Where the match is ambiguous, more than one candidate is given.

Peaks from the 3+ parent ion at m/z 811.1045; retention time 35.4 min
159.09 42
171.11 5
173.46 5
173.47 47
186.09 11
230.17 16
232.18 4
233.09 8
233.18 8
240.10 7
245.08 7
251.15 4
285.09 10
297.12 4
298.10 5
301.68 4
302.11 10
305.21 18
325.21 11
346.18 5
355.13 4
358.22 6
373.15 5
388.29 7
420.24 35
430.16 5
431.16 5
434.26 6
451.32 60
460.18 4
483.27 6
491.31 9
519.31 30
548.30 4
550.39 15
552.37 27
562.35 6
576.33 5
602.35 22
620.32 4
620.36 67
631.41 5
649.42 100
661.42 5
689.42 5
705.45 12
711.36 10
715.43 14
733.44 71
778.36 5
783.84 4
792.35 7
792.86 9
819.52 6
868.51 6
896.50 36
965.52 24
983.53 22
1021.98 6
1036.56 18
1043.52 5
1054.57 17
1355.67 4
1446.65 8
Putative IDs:
* (itraq8)-DVTLYSAWDEQGLPTK(itraq8) - 99%
Chemical formula: C96[13C]14H171N25[15N]2O34; Calculated mass: 2430.2892 Da; Explained intensity: 73%; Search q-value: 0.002; Source protein: Cysteine--tRNA ligase (YNL247W, P53852); Residues: 718-733; Precursor neutral mass: 2430.292 Da
Explained peaks: 159.09 -> Imm-W, 171.11 -> int(GL), 186.09 -> int(QG), 245.08 -> int(DE), 302.11 -> int(WD), 305.21 -> intact tag, 325.21 -> y3++, 373.15 -> int(AWD), 420.24 -> b1, 430.16 -> int(DEQG), 431.16 -> int(WDE), 451.32 -> y1, 460.18 -> int(SAWD), 491.31 -> a2, 519.31 -> b2, 552.37 -> y2, 602.35 -> b3-H2O, 620.36 -> b3, 631.41 -> y3-H2O, 649.42 -> y3, 705.45 -> a4, 715.43 -> b4-H2O, 733.44 -> b4, 819.52 -> y5, 868.51 -> a5, 896.50 -> b5, 965.52 -> b6-H2O, 983.53 -> b6, 1036.56 -> b7-H2O, 1054.57 -> b7

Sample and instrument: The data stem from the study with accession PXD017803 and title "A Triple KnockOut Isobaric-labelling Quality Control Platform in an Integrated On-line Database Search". The origin of the sample is Saccharomyces cerevisiae. The digestion used trypsin. The experiment used HCD for fragmentation.